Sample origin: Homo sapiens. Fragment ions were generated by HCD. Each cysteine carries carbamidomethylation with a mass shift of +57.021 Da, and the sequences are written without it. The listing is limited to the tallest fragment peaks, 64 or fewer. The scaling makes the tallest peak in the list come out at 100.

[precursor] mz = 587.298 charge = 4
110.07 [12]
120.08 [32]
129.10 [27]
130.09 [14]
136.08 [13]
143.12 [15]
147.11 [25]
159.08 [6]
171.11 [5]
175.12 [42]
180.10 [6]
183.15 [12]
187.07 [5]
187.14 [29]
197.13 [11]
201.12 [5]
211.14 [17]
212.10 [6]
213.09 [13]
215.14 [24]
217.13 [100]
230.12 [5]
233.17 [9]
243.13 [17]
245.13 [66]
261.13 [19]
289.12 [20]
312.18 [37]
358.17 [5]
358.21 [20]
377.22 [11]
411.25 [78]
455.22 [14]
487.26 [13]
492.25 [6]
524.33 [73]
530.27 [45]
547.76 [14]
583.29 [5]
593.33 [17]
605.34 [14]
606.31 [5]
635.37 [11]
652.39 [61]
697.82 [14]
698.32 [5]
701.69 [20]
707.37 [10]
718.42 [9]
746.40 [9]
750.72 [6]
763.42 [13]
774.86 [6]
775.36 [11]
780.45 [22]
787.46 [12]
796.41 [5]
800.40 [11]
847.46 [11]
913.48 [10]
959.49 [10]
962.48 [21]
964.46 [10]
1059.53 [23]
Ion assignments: 110.07 (immonium H); 120.08 (immonium F); 159.08 (int(DA-CO)); 175.12 (y1); 187.07 (int(DA)); 212.10 (int(TQ-H2O)); 215.14 (int(LE-CO)); 217.13 (a2); 230.12 (int(TQ)); 243.13 (int(LE)); 245.13 (b2); 312.18 (y2); 358.17 (int(TQQ)); 358.21 (b3); 411.25 (y3); 487.26 (b4); 524.33 (y4); 635.37 (y5-NH3); 652.39 (y5); 697.82 (b11^2); 763.42 (y6-NH3); 774.86 (b13-H2O^2); 780.45 (y6)
First choice: PFLEIFRM(ox)NDDATQQLVHR (prob. 99%)
PTMs: oxidation on M8
Calculated monoisotopic mass: 2345.1586 Da
Bonds covered: 10 of 18
Species: Homo sapiens